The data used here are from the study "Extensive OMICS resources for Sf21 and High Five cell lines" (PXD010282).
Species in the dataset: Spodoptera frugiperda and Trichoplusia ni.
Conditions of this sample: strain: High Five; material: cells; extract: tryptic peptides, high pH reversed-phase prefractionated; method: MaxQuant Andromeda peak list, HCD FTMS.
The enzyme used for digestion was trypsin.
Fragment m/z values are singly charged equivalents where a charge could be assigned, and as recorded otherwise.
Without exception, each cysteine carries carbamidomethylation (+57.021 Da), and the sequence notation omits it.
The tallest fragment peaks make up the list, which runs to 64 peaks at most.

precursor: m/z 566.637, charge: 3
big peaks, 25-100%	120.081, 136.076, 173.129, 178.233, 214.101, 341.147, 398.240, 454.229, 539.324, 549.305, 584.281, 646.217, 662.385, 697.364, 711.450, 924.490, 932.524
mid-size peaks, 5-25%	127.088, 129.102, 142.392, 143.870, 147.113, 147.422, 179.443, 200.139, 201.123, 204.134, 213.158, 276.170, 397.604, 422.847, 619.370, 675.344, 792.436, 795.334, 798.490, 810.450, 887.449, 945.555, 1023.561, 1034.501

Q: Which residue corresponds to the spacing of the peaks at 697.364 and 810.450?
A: The match is leucine or isoleucine (L/I): gap 113.086, residue mass 113.084.

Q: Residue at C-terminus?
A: Lysine (K)

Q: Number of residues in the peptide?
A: Residues: 15.

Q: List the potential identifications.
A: YGNQVLVNLIDQHGK
Confidence in the match: confident, 99%

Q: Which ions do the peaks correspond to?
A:
m/z 129.102: y1-H2O
m/z 136.076: immonium Y
m/z 147.113: y1
m/z 204.134: y2
m/z 584.281: y5
m/z 675.344: b6
m/z 697.364: y6
m/z 792.436: y7-H2O
m/z 810.450: y7
m/z 924.490: y8
m/z 1023.561: y9

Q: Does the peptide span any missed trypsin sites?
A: There are none.

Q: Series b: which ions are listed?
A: b6.

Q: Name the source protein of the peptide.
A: Phosphatidylinositol-3-phosphatase SAC1 (LOC118277110, A0A9R0DFT6, Spodoptera frugiperda), residues 301 to 315 (shared; other genes: 1).